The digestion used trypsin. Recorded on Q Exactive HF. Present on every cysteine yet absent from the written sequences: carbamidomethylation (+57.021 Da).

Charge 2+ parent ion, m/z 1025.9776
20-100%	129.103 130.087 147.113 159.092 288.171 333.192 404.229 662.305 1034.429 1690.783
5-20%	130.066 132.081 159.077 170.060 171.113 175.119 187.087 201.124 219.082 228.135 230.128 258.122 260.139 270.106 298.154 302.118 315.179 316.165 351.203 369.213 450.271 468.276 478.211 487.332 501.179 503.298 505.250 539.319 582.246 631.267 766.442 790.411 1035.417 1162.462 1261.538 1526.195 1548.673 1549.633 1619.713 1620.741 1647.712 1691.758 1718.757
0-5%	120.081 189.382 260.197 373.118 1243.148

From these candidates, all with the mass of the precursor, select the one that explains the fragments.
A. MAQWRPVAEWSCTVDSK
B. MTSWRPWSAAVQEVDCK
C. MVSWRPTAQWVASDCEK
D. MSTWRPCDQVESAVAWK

Choose D, MSTWRPCDQVESAVAWK.

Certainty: 99%
Fragment assignments: {"129.103": "y1-18", "130.087": "y1-17", "147.113": "y1", "159.077": "internal SA", "159.092": "imm(W)", "171.113": "internal AV", "219.082": "b2", "228.135": "internal QV", "230.128": "internal AW-28", "258.122": "internal AW", "302.118": "b3-18", "315.179": "y2-18", "316.165": "y2-17", "333.192": "y2", "373.118": "internal PCD", "404.229": "y3", "501.179": "internal PCDQ", "503.298": "y4", "631.267": "b10^2", "662.305": "b5", "790.411": "y7", "1034.429": "b8", "1162.462": "b9", "1261.538": "b10", "1548.673": "b13", "1647.712": "b14", "1718.757": "b15"}